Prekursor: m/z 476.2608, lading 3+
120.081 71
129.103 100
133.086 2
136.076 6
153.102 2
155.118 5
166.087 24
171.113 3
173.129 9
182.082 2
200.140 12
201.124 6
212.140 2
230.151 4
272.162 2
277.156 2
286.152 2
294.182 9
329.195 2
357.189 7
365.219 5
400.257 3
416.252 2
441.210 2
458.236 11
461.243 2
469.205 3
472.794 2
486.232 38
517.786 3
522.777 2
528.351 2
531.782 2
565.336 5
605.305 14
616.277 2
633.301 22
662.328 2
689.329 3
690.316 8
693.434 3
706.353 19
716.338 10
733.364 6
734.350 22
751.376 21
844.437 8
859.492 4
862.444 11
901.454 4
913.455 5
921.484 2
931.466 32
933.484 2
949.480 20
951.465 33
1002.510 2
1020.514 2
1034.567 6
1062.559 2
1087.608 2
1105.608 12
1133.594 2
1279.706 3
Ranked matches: {"REAEFTKSIAKF": "99%"}
Modifications: none; Chemical formula: C65H103N17O19; Matched intensity: 64%; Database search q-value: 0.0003; Order not fixed by the main ion series: R1-E2
Peak assignments:
immonium F 120.081
y1 166.087
internal SI-CO 173.129
internal AK 200.140
internal SI 201.124
internal TK-H2O 212.140
internal TK 230.151
internal SIA 272.162
y2-NH3 277.156
b2 286.152
y2 294.182
a3 329.195
b3 357.189
y3 365.219
internal KSIA 400.257
a4 458.236
b4-NH3 469.205
b4 486.232
b9-H2O++ 522.777
b9++ 531.782
y5 565.336
a5 605.305
b5-NH3 616.277
b5 633.301
y6 693.434
a6 706.353
b6-H2O 716.338
b6 734.350
b7-H2O 844.437
b7 862.444
a8 921.484
b8-H2O 931.466
b8 949.480
a9 1034.567
b9 1062.559
a10 1105.608
b10 1133.594

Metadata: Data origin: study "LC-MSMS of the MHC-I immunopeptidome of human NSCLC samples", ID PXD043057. In terms of species, the sample is from Homo sapiens. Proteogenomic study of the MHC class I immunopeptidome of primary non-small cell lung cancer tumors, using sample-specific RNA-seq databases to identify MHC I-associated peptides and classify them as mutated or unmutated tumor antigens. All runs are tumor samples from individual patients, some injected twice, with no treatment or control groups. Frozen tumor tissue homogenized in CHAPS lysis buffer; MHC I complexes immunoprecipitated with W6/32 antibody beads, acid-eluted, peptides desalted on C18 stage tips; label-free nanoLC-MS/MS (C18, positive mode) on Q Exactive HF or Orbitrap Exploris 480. Recorded for this sample: material: lung tumor tissue; clinical group: non-small cell lung carcinoma; extract: MHC class I immunoprecipitation (W6/32), eluted peptides. The peptides went into the measurement without being digested by a protease.